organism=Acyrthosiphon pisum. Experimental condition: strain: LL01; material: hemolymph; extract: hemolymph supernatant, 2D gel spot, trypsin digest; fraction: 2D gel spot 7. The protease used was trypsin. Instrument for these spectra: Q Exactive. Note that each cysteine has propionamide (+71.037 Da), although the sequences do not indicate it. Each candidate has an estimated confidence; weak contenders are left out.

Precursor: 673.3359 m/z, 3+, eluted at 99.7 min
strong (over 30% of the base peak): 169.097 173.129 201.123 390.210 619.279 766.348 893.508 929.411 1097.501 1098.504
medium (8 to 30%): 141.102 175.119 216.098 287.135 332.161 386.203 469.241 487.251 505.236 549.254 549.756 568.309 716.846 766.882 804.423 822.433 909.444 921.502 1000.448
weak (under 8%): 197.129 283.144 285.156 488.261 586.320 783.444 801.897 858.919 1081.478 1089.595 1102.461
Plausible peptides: none found
Measured neutral mass: 2016.986 Da